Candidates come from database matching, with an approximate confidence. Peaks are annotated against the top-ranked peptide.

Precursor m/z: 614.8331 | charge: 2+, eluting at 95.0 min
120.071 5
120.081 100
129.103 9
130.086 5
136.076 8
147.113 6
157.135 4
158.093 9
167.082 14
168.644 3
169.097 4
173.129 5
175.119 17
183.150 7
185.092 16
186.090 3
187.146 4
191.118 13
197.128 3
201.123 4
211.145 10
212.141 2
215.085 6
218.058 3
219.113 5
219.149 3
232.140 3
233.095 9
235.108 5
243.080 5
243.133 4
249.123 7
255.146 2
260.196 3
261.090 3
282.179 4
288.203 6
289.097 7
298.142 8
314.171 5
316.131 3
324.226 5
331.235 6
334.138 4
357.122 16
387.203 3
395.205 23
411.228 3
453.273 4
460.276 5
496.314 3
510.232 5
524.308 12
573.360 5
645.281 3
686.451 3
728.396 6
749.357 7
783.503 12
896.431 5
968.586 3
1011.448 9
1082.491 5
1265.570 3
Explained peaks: 129.103 (y1-H2O), 130.086 (y1-NH3), 147.113 (y1), 233.095 (a2), 243.080 (b2-H2O), 260.196 (y2), 261.090 (b2), 331.235 (y3), 357.122 (b3-H2O), 460.276 (y4), 573.360 (y5), 686.451 (y6), 783.503 (y7), 968.586 (y9)
Putative peptide: EMNAPLIEAIK - 0.99
Mods: none | Calculated mass: 1227.6533 Da | Error: -1.4 ppm | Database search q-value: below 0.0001 | Organism: Proteus mirabilis | Order not shown by the fragments: E1-M2, N3-A4

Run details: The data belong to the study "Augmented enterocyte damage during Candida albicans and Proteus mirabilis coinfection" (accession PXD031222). Organisms in this study: Candida albicans and Proteus mirabilis HI4320. Sample conditions: strain: HI4320; medium: KBM cell culture medium; treatment: none (unconditioned medium); time: 5 h. Proteins were subjected to digestion with trypsin. Source instrument: Q Exactive HF.